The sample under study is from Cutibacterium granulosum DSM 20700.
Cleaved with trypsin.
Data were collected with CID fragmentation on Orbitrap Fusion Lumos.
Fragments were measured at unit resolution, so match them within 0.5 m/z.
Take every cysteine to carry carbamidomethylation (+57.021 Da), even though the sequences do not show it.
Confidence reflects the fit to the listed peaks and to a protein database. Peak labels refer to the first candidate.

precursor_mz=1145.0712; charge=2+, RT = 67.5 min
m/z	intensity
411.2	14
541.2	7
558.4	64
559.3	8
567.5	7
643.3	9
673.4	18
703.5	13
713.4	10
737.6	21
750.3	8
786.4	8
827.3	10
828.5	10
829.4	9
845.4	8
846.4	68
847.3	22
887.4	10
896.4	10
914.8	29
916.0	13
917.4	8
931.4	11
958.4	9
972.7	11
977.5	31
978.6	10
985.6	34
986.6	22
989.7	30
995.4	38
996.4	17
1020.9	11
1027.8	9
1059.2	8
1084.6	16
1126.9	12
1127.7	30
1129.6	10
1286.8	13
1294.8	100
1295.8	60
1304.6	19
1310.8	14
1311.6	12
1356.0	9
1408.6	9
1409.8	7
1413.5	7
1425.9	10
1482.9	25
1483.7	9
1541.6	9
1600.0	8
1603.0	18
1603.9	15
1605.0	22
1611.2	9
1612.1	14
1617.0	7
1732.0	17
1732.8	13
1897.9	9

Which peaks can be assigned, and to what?
  558.4 y6
  673.4 y7 +D
  786.4 y8 +L
  985.6 y10 +AQ
  1084.6 y11 +V
  1294.8 y13 +PL
  1425.9 y14 +M
  713.4 y14++
  1482.9 y15 +G
  995.4 b9
  1304.6 b12 +PLV
  1617.0 b15 +AQL
  1732.0 b16 +D
  541.2 y6-NH3
  411.2 b4-H2O
  846.4 b8-H2O
  977.5 b9-H2O
  559.3 y6 isotope
  978.6 b9-H2O isotope
  986.6 y10 isotope
  996.4 b9 isotope
  1295.8 y13 isotope
  1483.7 y15 isotope
  1732.8 b16 isotope

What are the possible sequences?
EPAMSYQGMPLVAQLDPGVSAK, very high

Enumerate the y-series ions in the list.
y6, y7, y8, y10, y11, y13, y14 and y15.

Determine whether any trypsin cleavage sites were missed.
There are none.

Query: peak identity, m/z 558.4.
The ion observed at m/z 558.4 is y6. It represents the last 6 residues (PGVSAK), charge 1+.